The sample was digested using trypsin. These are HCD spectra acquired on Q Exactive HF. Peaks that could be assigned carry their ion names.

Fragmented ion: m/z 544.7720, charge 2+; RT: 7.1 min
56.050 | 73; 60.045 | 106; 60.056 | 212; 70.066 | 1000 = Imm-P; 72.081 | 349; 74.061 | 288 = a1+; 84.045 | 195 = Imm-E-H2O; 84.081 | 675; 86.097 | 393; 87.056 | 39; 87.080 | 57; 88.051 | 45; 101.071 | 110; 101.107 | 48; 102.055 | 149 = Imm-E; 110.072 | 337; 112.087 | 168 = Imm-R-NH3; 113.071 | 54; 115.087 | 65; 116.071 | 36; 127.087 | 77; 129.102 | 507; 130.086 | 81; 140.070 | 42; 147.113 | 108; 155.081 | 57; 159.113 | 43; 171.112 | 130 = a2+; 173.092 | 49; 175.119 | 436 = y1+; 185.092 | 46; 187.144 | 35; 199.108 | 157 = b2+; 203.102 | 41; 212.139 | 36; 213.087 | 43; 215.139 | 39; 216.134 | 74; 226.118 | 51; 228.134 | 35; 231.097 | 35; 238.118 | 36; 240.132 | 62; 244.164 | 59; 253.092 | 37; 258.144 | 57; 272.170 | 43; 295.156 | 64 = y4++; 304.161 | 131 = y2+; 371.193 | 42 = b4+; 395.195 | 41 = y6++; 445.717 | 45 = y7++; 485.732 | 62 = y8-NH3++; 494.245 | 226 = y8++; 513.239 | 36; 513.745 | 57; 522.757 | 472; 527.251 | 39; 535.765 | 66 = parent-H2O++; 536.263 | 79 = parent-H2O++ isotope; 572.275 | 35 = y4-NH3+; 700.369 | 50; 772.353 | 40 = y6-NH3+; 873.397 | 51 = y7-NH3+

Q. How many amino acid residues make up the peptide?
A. Residue count: 9.

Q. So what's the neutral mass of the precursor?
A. Computed: 1087.529 Da. Method: (m/z − 1.00728) × 2.

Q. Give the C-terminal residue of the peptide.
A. R, that is, arginine.

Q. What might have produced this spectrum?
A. TPTAEERER, 99%

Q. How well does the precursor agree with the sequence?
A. The calculated value is m/z 544.7702, and the resulting error is +3.3 ppm.

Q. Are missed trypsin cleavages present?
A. The chain stayed uncut after R7, which makes 1.

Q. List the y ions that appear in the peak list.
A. y1, y2, y4, y6, y7 and y8.

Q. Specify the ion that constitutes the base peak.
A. m/z 70.066 corresponds to Imm-P, i.e. the immonium ion of proline.